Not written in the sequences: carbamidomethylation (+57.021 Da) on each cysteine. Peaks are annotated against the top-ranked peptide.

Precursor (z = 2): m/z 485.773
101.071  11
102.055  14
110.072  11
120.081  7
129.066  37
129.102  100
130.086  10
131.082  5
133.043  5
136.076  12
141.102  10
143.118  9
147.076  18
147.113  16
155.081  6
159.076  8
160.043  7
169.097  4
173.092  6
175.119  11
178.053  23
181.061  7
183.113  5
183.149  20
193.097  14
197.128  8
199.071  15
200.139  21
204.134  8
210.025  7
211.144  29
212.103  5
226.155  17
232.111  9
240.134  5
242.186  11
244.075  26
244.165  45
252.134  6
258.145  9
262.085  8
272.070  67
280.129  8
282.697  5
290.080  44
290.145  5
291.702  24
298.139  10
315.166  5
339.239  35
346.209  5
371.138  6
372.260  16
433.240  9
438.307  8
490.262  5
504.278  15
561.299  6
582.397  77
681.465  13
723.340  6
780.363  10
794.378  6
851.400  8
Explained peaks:
  147.113 y1
  244.165 y2
  372.260 y3
  582.397 y5
  291.702 y5 2+
  681.465 y6
  290.080 b2
  129.102 y1-H2O
  130.086 y1-NH3
  226.155 y2-H2O
  272.070 b2-H2O
  371.138 b3-H2O
  102.055 a1
  262.085 a2
  339.239 internal-PLK
  438.307 internal-VPLK
  133.043 immonium C(cam)
Likeliest peptide: ECVPLKPK (confidence 98%)
Mods: only the fixed ones | Intensity explained: 51% | Cleavages seen: 5 of 7 | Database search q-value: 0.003 | Observed mass: 969.531 Da | Order taken from the database: E1-C2, P4-L5

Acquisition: Organism of origin: Macrostomum lignano. Sample conditions: strain: DV1; material: adhesive footprints. For digestion, trypsin was used. The instrument was Q Exactive, and the fragmentation method was HCD.